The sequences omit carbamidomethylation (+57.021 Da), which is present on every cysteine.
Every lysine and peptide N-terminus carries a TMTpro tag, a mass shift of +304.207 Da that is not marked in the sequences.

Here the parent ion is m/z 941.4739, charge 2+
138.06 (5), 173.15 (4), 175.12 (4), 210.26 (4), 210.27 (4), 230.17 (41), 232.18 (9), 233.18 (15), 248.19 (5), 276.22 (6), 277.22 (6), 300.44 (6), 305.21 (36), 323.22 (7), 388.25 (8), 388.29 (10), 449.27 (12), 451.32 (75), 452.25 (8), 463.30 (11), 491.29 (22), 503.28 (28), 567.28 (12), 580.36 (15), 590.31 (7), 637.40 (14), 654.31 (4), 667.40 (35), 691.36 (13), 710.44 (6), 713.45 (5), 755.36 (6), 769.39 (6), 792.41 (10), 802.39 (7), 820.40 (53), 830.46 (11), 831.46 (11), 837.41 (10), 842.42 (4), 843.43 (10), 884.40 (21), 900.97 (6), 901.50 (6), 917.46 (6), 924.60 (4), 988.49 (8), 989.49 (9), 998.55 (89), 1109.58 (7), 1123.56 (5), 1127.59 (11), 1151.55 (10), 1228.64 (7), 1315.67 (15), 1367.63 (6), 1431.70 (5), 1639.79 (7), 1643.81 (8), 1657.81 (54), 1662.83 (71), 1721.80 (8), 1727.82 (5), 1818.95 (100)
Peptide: M(+15.99)DSTEPAYSEK
Probability correct: 99%
Calculated monoisotopic mass: 1880.9323 Da; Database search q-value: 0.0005
Peak assignments:
998.55  y6
451.32  y1
820.40  b5-CH4SO
305.21  cleaved tag
667.40  y3
503.28  b2-CH4SO
884.40  b5
1315.67  y9
580.36  y2
691.36  b4-CH4SO
567.28  b2
831.46  y4 iso1
830.46  y4
1127.59  y7
1151.55  b8-CH4SO
989.49  b7-CH4SO iso1
452.25  b1
988.49  b7-CH4SO
1228.64  y8
590.31  b3-CH4SO
1109.58  y7-H2O
917.46  b6-CH4SO
1367.63  b10-CH4SO
755.36  b4
901.50  y5
654.31  b3

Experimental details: The sample was prepared from Homo sapiens. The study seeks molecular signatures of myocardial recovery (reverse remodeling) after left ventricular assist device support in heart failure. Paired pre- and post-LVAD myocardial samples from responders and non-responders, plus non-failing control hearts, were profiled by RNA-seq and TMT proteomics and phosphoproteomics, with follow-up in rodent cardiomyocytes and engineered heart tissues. Digestion enzyme: trypsin. Instrument | Q Exactive HF-X. Fragment peaks have been charge-reduced to 1+ wherever their charge could be determined.